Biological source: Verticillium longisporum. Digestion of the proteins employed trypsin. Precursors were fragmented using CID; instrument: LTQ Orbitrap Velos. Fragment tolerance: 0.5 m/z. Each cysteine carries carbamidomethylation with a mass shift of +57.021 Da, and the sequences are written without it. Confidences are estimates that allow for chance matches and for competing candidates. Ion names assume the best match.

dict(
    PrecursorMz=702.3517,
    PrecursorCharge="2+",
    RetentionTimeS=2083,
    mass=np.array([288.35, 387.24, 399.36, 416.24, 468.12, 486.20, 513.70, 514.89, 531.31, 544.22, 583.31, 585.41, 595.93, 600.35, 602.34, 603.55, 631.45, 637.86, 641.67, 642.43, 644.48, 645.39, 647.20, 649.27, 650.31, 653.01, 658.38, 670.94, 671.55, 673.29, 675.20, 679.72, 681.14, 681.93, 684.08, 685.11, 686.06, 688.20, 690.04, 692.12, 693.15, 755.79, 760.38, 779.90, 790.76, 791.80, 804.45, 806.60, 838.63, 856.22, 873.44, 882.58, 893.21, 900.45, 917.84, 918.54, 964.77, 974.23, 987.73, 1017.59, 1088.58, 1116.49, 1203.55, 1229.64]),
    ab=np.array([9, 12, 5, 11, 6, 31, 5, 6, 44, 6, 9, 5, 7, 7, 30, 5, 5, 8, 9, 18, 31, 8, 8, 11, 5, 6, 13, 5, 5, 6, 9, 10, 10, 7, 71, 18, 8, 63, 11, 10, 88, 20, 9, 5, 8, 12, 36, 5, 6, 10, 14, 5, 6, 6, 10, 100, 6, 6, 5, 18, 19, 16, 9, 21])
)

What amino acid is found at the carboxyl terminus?
R (arginine).

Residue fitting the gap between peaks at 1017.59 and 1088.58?
Gap 70.99: alanine (A), residue mass 71.04.

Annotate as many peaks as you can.
288.35 -> y2 +LR; 416.24 -> y3 +Q; 531.31 -> y4 +D; 644.48 -> y5 +I; 804.45 -> y6 +C; 918.54 -> y7 +N; 1017.59 -> y8 +V; 1088.58 -> y9 +A; 1203.55 -> y10 +D; 602.34 -> y10++; 653.01 -> y11++ +T; 387.24 -> b4; 486.20 -> b5 +V; 600.35 -> b6 +N; 760.38 -> b7 +C; 873.44 -> b8 +I; 1116.49 -> b10 +DQ; 1229.64 -> b11 +L; 399.36 -> y3-NH3; 900.45 -> y7-H2O; 583.31 -> b6-NH3; 693.15 -> parent-H2O++; 645.39 -> y5 iso1

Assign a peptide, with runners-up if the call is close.
VTDAVNCIDQLR
Assignment confidence: very high, 99%